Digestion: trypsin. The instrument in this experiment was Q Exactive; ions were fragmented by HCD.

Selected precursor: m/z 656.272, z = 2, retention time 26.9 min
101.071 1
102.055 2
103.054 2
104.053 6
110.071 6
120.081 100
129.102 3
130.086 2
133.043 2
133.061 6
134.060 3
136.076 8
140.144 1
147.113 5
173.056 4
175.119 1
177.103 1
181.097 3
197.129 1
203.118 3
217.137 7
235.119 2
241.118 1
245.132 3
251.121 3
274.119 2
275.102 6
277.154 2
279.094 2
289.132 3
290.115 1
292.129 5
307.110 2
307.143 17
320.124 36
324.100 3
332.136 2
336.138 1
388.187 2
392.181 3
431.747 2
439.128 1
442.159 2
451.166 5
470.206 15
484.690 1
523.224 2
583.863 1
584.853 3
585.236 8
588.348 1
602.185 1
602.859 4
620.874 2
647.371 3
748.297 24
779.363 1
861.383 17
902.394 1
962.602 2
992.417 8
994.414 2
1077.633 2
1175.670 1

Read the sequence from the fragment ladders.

The neutral mass is 1310.529 Da for the 2+ precursor at m/z 656.272.

y ions in order from the C-terminus, measured from water plus a proton (19.018):
y1 147.113: +128.095 = K
y2 307.143: +160.030 = C(+57.02)
y3 470.206: +163.063 = Y
y4 585.236: +115.030 = D
y5 748.297: +163.061 = Y
y6 861.383: +113.086 = L/I
y7 992.417: +131.034 = M
Mass difference, last y ion to MH+: 319.12 = an open gap

Take a proton (1.007) as the start and read the b series from the N-terminus:
b2 173.056: +172.049 = a gap (could be D + G, in either order)
b3 320.124: +147.068 = F
b4 451.166: +131.042 = M

Combined: (172.049 Da)FMLYDYC[Carbamidomethyl]K. These steps give only the mass of each gap. L is written for L/I.

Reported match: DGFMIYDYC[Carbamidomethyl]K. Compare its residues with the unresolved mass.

172.049: DG, 172.048 by calculation
Peptide mass: 1310.531 Da (calculated).

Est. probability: 99%
Marked peaks: 147.11 [y1], 307.14 [y2], 470.21 [y3], 585.24 [y4], 748.30 [y5], 861.38 [y6], 992.42 [y7], 173.06 [b2], 320.12 [b3], 451.17 [b4], 129.10 [y1-H2O], 130.09 [y1-NH3], 289.13 [y2-H2O], 290.12 [y2-NH3], 292.13 [a3], 217.14 [internal MI-CO], 245.13 [internal MI], 277.15 [internal IY], 324.10 [internal YC[Carbamidomethyl]], 336.14 [internal GFM], 392.18 [internal IYD], 439.13 [internal DYC[Carbamidomethyl]], 442.16 [internal YDY], 523.22 [internal MIYD], 104.05 [immonium M], 120.08 [immonium F], 133.04 [immonium C(cam)], 136.08 [immonium Y]